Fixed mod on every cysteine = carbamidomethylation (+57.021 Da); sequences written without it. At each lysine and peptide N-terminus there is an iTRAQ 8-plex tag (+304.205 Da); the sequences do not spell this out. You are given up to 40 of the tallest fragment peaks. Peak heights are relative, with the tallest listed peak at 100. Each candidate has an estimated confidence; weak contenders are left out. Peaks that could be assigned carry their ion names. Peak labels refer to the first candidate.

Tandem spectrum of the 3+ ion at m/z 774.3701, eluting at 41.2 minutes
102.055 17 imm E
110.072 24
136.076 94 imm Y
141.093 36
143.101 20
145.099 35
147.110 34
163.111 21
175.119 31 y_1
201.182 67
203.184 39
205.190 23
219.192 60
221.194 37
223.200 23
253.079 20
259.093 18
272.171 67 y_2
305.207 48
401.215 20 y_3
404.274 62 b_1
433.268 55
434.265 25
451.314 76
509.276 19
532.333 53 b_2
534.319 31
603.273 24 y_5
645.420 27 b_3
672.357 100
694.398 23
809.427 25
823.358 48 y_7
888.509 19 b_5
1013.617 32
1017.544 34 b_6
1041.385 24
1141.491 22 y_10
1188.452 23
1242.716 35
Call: VQIENEYGNFGYSDEPR (confidence 99%)
Molecular formula: C95[13C]7H149N26[15N]O35 | Calculated monoisotopic mass: 2320.0915 Da | Error: -1.3 ppm | Protein's organism: Penaeus vannamei | Neutral mass: 2320.088 Da | Specificity: one end was not made by the enzyme | Residues whose order the peaks leave open: E4-N5, G8-F10, G11-Y12, S13-D14

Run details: The sample analysed here came from Penaeus vannamei. Protease: trypsin. Measured on Q Exactive HF.